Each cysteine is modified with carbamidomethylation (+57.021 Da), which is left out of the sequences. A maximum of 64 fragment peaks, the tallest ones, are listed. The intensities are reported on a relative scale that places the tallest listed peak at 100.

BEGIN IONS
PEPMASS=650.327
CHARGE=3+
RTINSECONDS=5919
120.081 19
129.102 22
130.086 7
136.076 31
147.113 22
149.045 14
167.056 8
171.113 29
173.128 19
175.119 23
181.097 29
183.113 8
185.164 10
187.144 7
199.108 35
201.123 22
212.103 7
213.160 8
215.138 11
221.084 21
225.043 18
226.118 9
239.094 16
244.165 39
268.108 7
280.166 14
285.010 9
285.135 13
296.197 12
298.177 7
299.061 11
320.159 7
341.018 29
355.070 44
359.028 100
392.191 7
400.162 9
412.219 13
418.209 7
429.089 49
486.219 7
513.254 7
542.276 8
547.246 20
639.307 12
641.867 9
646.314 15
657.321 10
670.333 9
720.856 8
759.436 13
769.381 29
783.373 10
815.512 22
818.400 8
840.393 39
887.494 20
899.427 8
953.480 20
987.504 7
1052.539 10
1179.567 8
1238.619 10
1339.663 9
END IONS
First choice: PTVNPTTGEVIGHVAEGDR
Probability: 0.99
Modified residues: none | Formula: C82H133N25O30 | Theoretical neutral mass: 1947.9650 Da | Backbone bonds with an ion: 13 of 18 | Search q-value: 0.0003 | Cleavage: one end was not made by the enzyme | Residues the ladder does not order: P1-T2, G8-E9, A15-D18
Labelled peaks:
175.119,y1 +R
547.246,y5
646.314,y6 +V
783.373,y7 +H
392.191,y7++
840.393,y8 +G
953.480,y9 +I
1052.539,y10 +V
1238.619,y12 +GE
1339.663,y13 +T
670.333,y13++
720.856,y14++ +T
769.381,y15++ +P
199.108,b2 +PT
298.177,b3 +V
412.219,b4 +N
181.097,b2-H2O
280.166,b3-H2O
171.113,a2
486.219,int(PTTGE)

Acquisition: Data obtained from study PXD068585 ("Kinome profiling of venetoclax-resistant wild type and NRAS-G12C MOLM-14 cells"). This sample is of Homo sapiens origin. Conditions of this sample: strain: MOLM-14; material: cells; genotype: NRAS G12C; extract: multiplexed kinase inhibitor bead enrichment. Digestion protease: trypsin. Mass spectrometer Q Exactive HF, fragmentation HCD.